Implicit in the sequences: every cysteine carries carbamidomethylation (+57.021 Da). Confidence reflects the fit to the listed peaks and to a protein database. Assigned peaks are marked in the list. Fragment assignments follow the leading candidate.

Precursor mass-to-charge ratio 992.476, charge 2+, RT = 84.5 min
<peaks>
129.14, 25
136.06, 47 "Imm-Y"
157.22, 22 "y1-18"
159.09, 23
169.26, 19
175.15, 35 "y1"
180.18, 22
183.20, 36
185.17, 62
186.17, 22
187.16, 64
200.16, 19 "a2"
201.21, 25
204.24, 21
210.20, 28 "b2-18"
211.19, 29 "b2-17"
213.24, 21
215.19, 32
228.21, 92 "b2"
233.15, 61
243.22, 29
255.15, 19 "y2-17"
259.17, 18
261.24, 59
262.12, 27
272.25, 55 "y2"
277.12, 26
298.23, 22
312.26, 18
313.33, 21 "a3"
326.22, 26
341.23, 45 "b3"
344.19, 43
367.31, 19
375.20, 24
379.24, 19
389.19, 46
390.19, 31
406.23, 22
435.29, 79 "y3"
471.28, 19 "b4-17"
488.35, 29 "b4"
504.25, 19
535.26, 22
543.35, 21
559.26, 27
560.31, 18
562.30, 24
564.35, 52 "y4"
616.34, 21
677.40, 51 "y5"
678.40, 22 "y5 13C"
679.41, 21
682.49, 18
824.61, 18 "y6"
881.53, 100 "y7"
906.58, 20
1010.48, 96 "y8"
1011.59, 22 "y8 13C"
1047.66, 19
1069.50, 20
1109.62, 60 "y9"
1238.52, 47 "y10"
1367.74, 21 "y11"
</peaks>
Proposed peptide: INLM[+15.9949]EEEVEGFLEYPR (0.99)
Matched intensity: 48%; Bond coverage: 14 of 15; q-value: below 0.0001; Source protein: Uncharacterized protein (SPN3US_0185, G5DES8); Protein positions: 28-43; Taxon: Salmonella phage; Neutral mass: 1982.937 Da

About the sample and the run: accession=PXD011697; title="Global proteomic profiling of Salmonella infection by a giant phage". The sample material stems from Salmonella phage SPN3US. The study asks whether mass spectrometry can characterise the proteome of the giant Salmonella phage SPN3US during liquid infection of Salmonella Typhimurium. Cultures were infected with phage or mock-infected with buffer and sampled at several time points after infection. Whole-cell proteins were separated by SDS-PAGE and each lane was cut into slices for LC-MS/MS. Recorded for this sample: material: cells; medium: M9CA medium with glucose. Cleaved with trypsin. The instrument used was Orbitrap Fusion Lumos. Fragments were measured at unit resolution, so match them within 0.5 m/z.